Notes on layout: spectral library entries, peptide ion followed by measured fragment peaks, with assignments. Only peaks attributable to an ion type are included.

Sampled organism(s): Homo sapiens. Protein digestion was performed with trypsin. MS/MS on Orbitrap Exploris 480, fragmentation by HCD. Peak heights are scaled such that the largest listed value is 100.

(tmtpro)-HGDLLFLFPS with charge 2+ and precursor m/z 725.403
120.08 / 100 = imm(F)
203.10 / 100 = y2
305.21 / 19 = tag ion
420.75 / 28 = b5^2
442.27 / 17 = b1
614.32 / 38 = b3
727.41 / 46 = b4
840.48 / 28 = b5
Confidence: 0.99

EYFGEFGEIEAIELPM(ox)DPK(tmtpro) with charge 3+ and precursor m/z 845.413
120.08 / 32 = imm(F)
136.08 / 7 = imm(Y)
157.13 / 3 = int. AI-CO
185.13 / 3 = int. AI
187.07 / 10 = int. GE
201.09 / 4 = int. EA
205.10 / 5 = int. FG
215.14 / 4 = int. EI-CO
243.13 / 7 = int. EI
245.10 / 13 = int. PM(ox)
263.07 / 4 = int. M(ox)D
265.12 / 13 = a2
274.69 / 7 = y2^2
275.10 / 2 = b2-H2O
293.11 / 4 = b2
300.16 / 3 = int. GEI
305.22 / 5 = tag ion
314.17 / 4 = int. IEA
334.14 / 19 = int. FGE
360.12 / 20 = int. PM(ox)D
422.17 / 6 = b3-H2O
422.25 / 4 = y5-CH4SO^2
443.21 / 2 = int. EIEA
447.22 / 2 = int. FGEI
451.32 / 20 = y1
454.25 / 13 = y5^2
463.18 / 2 = int. EFGE
479.19 / 4 = b4-H2O
481.21 / 2 = int. FGEF
548.37 / 100 = y2
608.24 / 4 = b5-H2O
626.25 / 3 = b5
663.40 / 15 = y3
746.44 / 5 = y4-CH4SO
810.44 / 3 = y4
830.34 / 3 = b7
843.49 / 12 = y5-CH4SO
907.49 / 7 = y5
959.38 / 3 = b8
960.38 / 3 = b8 isotope
1072.46 / 3 = b9
Confidence: 0.99